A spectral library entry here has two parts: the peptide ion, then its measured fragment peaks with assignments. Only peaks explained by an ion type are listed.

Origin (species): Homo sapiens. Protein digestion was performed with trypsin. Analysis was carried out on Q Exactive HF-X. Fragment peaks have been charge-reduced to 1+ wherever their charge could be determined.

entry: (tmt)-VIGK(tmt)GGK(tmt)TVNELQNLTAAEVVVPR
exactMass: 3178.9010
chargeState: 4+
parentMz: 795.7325
moz: [175.1193,230.1708,255.1458,272.1724,301.2444,329.2394,371.2413,470.3094,569.3784,698.4215,769.4600,840.4959,941.5433,1054.6292,1168.6716,1296.7296,1528.0229,1642.0653,1743.1132,1771.1085,1856.1970,1884.1945,1984.2570,2012.2520,2098.2998,2109.2712,2126.2957,2239.3801,2322.4141,2340.4294]
intensity: [64,372,135,185,64,128,66,122,172,121,235,271,359,102,124,62,68,196,353,873,190,445,199,714,109,109,999,185,168,73]
assignment: ["y1","cleaved tag","y2-NH3","y2","a1","b1","y3","y4","y5","y6","y7","y8","y9","y10","y11","y12","b9","b10","a11","b11","a12","b12","a13","b13","a14","b14-NH3","b14","b15","b16-H2O","b16"]
Probability correct: 99%

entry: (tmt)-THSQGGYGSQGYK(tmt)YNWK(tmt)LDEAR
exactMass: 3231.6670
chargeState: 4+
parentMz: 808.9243
moz: [110.0715,136.0761,175.1195,230.1710,246.1569,303.2239,331.2189,375.1999,440.2831,468.2783,555.3107,683.3693,740.3922,797.4128,1017.4971,2001.1050,2216.1934,2273.2249,2436.2859,2493.3022,2550.3228,2765.4150,2858.4954,2884.4622,2902.4753,2987.5305,3232.6814]
intensity: [100,65,169,293,239,39,92,219,36,93,70,57,72,151,45,92,52,71,37,41,121,129,154,35,58,110,999]
assignment: ["H immonium","Y immonium","y1","cleaved tag","y2","a1","b1","y3","a2","b2","b3","b4","b5","b6","b8","y12","y14","y15","y16","y17","y18","y20","b19","y21-H2O","y21","b20","precursor"]
Probability correct: 99%

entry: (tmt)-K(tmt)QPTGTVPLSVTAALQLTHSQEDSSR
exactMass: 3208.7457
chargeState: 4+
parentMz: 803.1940
moz: [101.0712,110.0716,175.1195,230.1710,280.1669,298.1772,349.1841,715.4884,808.3422,945.4056,1043.6646,1046.4531,1071.6599,1142.7340,1159.5370,1170.7289,1287.5959,1380.8669,1449.8884,1467.8989,1548.9585,1566.9663,1650.0057,1668.0149]
intensity: [99,699,100,657,115,94,188,93,152,199,137,185,356,172,116,999,88,321,230,367,114,83,241,159]
assignment: ["Q immonium","H immonium","y1","cleaved tag","internal-TVP-H2O","internal-TVP","y3","b2","y7","y8","a6","y9","b6","a7","y10","b7","y11","b9","b10-H2O","b10","b11-H2O","b11","b12-H2O","b12"]
Probability correct: 99%

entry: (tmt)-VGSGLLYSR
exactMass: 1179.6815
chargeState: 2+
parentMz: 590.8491
moz: [112.0872,136.0761,158.0928,175.1194,230.1709,245.1250,301.2445,329.2395,386.2607,530.3145,615.4044,643.3992,756.4841,852.4598,1180.6896]
intensity: [57,280,68,284,999,56,69,70,91,79,47,151,95,86,403]
assignment: ["R-NH3 immonium","Y immonium","y1-NH3","y1","cleaved tag","y2-NH3","a1","b1","b2","b4","a5","b5","b6","y8","precursor"]
Probability correct: 99%